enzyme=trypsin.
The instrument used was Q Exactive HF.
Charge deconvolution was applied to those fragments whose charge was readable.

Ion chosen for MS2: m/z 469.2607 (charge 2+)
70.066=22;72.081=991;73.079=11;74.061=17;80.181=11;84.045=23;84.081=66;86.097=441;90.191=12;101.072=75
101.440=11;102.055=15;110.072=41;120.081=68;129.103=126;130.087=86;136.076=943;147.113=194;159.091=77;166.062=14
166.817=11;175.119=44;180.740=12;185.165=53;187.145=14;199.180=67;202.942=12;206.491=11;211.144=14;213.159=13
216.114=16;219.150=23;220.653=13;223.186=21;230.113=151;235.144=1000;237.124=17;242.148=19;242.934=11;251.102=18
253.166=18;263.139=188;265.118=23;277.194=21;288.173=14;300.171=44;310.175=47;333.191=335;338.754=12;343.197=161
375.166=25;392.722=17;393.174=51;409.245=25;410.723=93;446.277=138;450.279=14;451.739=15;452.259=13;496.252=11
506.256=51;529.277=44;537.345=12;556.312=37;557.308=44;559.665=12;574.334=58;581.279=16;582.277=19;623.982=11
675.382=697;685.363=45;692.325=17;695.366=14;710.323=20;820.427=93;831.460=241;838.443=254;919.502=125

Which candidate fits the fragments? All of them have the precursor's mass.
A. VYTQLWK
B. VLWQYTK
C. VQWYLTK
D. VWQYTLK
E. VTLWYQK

Answer: A
Matched b and y ions stand at 7 for A, 3 for B, 2 for C, 2 for D and 2 for E.

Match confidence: confident
Peak identities:
mz,ion
147.113,y1
333.191,y2
446.277,y3
574.334,y4
675.382,y5
838.443,y6
263.139,b2
129.103,y1-H2O
130.087,y1-NH3
557.308,y4-NH3
820.427,y6-H2O
410.723,y6-H2O(2+)
235.144,a2
230.113,internal TQ
237.124,internal YT-CO
242.148,internal QL
265.118,internal YT
300.171,internal LW
343.197,internal TQL
375.166,internal YTQ-H2O
393.174,internal YTQ
506.256,internal YTQL
529.277,internal TQLW
72.081,immonium V
74.061,immonium T
84.045,immonium Q-NH3
84.081,immonium K-NH3
86.097,immonium L/I
101.072,immonium Q
136.076,immonium Y
159.091,immonium W